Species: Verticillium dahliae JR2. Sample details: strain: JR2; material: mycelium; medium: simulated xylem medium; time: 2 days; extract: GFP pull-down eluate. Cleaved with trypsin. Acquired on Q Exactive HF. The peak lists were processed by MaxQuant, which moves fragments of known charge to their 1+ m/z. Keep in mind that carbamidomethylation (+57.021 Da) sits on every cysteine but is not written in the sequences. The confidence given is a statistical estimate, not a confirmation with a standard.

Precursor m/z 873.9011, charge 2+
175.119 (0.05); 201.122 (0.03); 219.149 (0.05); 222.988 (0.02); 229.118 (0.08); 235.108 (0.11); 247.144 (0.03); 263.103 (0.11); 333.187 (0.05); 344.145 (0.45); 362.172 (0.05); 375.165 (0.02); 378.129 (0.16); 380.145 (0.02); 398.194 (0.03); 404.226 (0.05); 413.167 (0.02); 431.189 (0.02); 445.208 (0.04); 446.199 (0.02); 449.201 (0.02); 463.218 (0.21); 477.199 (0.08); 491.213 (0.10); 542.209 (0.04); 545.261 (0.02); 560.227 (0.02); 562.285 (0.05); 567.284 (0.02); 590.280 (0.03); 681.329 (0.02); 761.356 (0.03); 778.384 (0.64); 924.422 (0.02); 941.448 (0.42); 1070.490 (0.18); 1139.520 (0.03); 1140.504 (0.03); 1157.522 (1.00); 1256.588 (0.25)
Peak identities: 175.119: y1 | 333.187: y3 | 404.226: y4 | 567.284: y5 | 681.329: y6 | 778.384: y7 | 941.448: y8 | 1070.490: y9 | 1157.522: y10 | 1256.588: y11 | 229.118: b2 | 344.145: b3 | 491.213: b4 | 590.280: b5 | 761.356: y7-NH3 | 924.422: y8-NH3 | 1139.520: y10-H2O | 1140.504: y10-NH3 | 201.122: a2 | 463.218: a4 | 562.285: a5 | 219.149: FV-CO internal | 235.108: YA internal | 247.144: FV internal | 263.103: DF internal | 362.172: DFV internal | 375.165: YPN internal | 378.129: DDF internal | 380.145: SEY internal | 449.201: DFVS internal | 477.199: DDFV internal
Suggested sequence: LDDFVSEYPNYASAR
How sure: 0.99
Elemental formula: C78H111N19O27 | Calculated mass: 1745.7897 Da | Error: -1.2 ppm | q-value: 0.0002 | Measured neutral mass: 1745.788 Da | Order taken from the database: L1-D2, S13-A14